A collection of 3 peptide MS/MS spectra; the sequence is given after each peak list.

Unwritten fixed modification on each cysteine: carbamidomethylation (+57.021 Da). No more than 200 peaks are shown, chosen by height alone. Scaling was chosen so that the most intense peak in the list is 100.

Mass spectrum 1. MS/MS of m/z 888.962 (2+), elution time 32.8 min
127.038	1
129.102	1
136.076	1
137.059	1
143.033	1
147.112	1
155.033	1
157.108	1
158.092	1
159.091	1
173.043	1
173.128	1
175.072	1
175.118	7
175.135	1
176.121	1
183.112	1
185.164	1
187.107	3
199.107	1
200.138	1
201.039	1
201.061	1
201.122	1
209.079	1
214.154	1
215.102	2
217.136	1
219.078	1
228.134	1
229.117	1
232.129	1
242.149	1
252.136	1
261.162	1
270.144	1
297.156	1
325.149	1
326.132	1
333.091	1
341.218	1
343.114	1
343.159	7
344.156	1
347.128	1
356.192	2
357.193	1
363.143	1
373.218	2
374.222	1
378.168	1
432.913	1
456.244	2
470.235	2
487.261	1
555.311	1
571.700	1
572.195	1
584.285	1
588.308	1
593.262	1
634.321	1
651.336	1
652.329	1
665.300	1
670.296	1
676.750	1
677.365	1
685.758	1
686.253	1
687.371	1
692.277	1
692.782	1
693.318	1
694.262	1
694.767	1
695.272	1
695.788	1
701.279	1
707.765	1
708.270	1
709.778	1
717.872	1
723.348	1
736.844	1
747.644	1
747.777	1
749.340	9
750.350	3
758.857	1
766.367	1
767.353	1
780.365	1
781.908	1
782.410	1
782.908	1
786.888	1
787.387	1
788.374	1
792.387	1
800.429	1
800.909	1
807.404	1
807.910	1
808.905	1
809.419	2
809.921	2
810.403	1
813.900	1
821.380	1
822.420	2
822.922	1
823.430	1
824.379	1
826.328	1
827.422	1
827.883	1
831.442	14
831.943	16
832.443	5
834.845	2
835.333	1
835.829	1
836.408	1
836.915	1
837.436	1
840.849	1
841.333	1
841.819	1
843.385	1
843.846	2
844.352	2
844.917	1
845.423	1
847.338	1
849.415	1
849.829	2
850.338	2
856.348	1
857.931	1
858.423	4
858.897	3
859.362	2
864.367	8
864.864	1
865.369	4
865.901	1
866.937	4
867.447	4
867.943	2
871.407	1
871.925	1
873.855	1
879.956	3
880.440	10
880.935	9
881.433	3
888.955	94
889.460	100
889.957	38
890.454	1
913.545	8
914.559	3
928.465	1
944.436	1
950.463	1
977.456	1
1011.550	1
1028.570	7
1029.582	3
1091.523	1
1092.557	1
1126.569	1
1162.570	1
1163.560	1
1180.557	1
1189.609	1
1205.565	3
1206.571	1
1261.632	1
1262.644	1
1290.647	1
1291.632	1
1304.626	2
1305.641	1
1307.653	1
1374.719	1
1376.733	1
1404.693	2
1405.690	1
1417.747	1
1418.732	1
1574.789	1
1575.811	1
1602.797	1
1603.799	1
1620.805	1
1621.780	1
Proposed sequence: DVQIVGDDLLVTNPTR with a sodium ion in place of a proton (+21.982 Da) (unlocalised) (confidence 0.90)
Peak assignments: [(175.118, "y1 +R"), (373.218, "y3 +PT"), (487.261, "y4 +N"), (588.308, "y5 +T"), (687.371, "y6 +V"), (913.545, "y8 +LL"), (1028.570, "y9 +D"), (717.872, "y13^2+"), (781.908, "y14^2+ +Q"), (831.442, "y15^2+ +V"), (215.102, "b2 +DV"), (343.159, "b3 +Q"), (456.244, "b4 +I"), (555.311, "b5 +V"), (749.340, "b7 +GD(na)"), (864.367, "b8 +D"), (977.456, "b9 +L"), (1189.609, "b11 +LV"), (1290.647, "b12 +T"), (1404.693, "b13 +N"), (1602.797, "b15 +PT"), (157.108, "y1-H2O"), (158.092, "y1-NH3"), (356.192, "y3-NH3"), (470.235, "y4-NH3"), (1011.550, "y9-NH3"), (1205.565, "y11-NH3"), (652.329, "y12-H2O^2+"), (325.149, "b3-H2O"), (326.132, "b3-NH3"), (847.338, "b8-NH3"), (187.107, "a2"), (1574.789, "a15"), (879.956, "precursor-H2O^2+"), (880.440, "precursor-NH3^2+"), (888.955, "precursor^2+"), (173.128, "internal-VT-CO"), (183.112, "internal-VT-H2O"), (199.107, "internal-PT"), (200.138, "internal-VQ-CO"), (201.122, "internal-VT"), (214.154, "internal-QI-CO"), (228.134, "internal-VQ"), (229.117, "internal-DL"), (242.149, "internal-QI"), (341.218, "internal-VQI"), (176.121, "y1 isotope"), (357.193, "y3-NH3 isotope"), (374.222, "y3 isotope"), (750.350, "b7 isotope"), (782.410, "y14^2+ isotope"), (782.908, "y14^2+ 2nd isotope"), (831.943, "y15^2+ isotope"), (832.443, "y15^2+ 2nd isotope"), (865.369, "b8 isotope"), (880.935, "precursor-NH3^2+ isotope"), (881.433, "precursor-NH3^2+ 2nd isotope"), (889.460, "precursor^2+ isotope"), (889.957, "precursor^2+ 2nd isotope"), (890.454, "precursor^2+ 3rd isotope"), (1029.582, "y9 isotope"), (1206.571, "y11-NH3 isotope"), (1405.690, "b13 isotope"), (1603.799, "b15 isotope")]

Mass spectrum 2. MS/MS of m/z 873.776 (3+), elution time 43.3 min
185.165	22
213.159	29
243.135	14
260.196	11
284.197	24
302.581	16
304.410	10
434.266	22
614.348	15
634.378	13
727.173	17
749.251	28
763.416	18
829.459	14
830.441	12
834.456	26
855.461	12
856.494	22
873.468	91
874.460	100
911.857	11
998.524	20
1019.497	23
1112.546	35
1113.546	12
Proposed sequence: VLALSTDDGFIEFVDYAESISSIK (confidence 0.90)
Modifications: none | Monoisotopic mass: 2618.3003 Da | Residues the ladder does not order: V1-L2, L4-F10, I11-V14, D15-Y16, S19-I20, I23-K24
Peak assignments: [(260.196, "y2 +IK"), (434.266, "y4 +SS"), (634.378, "y6 +SI"), (763.416, "y7 +E"), (834.456, "y8 +A"), (1112.546, "y10 +DY"), (213.159, "b2 +VL"), (284.197, "b3 +A"), (1019.497, "b10"), (185.165, "a2"), (243.135, "internal-IE"), (1113.546, "y10 isotope")]

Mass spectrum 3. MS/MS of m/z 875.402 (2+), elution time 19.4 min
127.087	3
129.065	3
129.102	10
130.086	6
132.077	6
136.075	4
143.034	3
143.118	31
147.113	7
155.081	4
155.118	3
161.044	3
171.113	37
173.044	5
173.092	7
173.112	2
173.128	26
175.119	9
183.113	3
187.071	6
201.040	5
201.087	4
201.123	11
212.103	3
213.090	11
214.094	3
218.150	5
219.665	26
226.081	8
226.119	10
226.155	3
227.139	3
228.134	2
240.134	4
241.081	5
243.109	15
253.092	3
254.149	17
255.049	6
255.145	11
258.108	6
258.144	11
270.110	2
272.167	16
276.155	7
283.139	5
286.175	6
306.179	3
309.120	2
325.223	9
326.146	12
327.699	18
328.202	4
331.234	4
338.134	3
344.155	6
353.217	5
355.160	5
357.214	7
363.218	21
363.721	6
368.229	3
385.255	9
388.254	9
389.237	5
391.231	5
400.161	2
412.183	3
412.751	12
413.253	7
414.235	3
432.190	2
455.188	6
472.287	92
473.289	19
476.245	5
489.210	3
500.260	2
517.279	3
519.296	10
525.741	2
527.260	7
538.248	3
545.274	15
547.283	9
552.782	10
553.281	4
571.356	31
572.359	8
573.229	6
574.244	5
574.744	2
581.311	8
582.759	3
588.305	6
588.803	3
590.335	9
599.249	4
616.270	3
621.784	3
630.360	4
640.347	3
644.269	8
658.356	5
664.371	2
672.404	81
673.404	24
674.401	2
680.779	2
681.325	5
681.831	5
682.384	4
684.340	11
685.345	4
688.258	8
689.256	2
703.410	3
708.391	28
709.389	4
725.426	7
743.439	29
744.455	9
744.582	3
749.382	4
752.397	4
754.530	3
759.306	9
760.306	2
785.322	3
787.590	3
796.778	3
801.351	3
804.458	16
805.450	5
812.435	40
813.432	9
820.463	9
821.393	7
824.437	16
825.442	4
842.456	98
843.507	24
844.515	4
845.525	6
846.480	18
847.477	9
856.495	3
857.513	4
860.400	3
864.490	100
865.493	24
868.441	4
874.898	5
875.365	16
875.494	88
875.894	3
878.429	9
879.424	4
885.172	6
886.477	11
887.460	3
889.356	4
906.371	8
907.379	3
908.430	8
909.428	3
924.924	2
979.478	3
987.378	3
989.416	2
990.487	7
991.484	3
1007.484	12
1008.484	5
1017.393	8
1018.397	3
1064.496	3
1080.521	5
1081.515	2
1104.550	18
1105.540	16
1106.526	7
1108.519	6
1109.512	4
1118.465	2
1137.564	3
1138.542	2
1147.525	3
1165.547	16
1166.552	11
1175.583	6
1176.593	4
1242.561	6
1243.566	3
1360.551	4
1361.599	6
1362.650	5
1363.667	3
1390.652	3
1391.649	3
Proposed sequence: NQTYHDFPNNEIEK picked at isotope +1 (confidence 0.90)
Modifications: none | Monoisotopic mass: 1747.7802 Da | Residues the ladder does not order: N1-Q2, P8-E11
Peak assignments: [(147.113, "y1 +K"), (276.155, "y2 +E"), (389.237, "y3 +I"), (990.487, "y8"), (1242.561, "y10 +HD"), (621.784, "y10^2+"), (243.109, "b2 +NQ"), (344.155, "b3 +T"), (644.269, "b5 +YH"), (759.306, "b6 +D"), (906.371, "b7 +F"), (1360.551, "b11"), (680.779, "b11^2+"), (129.102, "y1-H2O"), (130.086, "y1-NH3"), (258.144, "y2-H2O"), (226.081, "b2-NH3"), (326.146, "b3-H2O"), (489.210, "b4-H2O"), (889.356, "b7-NH3"), (874.898, "precursor^2+"), (136.075, "Y immonium"), (760.306, "b6 isotope"), (907.379, "b7 isotope"), (991.484, "y8 isotope"), (1243.566, "y10 isotope")]

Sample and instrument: The sample originates from Plasmodium falciparum 3D7. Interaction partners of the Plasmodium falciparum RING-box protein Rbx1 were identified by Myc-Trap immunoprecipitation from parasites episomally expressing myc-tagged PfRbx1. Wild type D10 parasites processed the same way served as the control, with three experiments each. Recorded for this sample: treatment: Myc-Trap immunoprecipitation; extract: anti-Myc immunoprecipitate eluate. Peptides were generated by digestion with trypsin. Fragmentation was carried out by HCD, with Q Exactive HF as the instrument.